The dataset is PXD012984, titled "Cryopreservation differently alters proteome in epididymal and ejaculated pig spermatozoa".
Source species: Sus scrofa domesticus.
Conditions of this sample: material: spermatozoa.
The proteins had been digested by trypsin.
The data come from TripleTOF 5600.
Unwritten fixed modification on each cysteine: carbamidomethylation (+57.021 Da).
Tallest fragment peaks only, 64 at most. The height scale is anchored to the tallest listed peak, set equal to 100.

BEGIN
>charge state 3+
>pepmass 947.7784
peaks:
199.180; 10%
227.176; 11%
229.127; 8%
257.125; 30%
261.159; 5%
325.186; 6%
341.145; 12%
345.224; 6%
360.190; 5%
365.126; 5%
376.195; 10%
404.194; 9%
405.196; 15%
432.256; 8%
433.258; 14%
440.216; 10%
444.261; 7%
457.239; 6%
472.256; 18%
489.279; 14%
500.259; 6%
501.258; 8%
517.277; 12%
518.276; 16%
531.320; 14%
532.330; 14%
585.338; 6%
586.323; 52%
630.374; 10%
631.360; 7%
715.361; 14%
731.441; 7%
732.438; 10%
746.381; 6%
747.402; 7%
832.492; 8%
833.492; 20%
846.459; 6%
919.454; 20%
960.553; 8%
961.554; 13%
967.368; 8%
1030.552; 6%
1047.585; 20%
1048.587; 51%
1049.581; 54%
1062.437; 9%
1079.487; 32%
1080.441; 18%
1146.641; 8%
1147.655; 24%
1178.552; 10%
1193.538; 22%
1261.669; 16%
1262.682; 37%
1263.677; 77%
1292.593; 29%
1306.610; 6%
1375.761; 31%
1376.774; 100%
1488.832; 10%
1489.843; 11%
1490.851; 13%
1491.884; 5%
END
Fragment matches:
* 586.323 = y5
* 715.361 = y6
* 919.454 = y8
* 1079.487 = y9
* 1178.552 = y10
* 1292.593 = y11
* 227.176 = b2
* 1080.441 = b10
* 1193.538 = b11
* 1306.610 = b12
* 1062.437 = b10-H2O
* 199.180 = a2
* 341.145 = internal PDQ
* 365.126 = internal CGF
* 440.216 = internal PDQV
Call: ILASSCCSSNILGSVNVCGFEPDQVK (confidence 90%)
Modifications: only the fixed ones; Calculated mass: 2840.3143 Da; Error: -0.3 ppm; Backbone bonds with an ion: 10 of 25; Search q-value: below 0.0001; Source protein: Outer dense fiber protein 1 (ODF1, Q29077); Order not fixed by the main ion series: A3-N10, G13-V15, G19-F20, P22-K26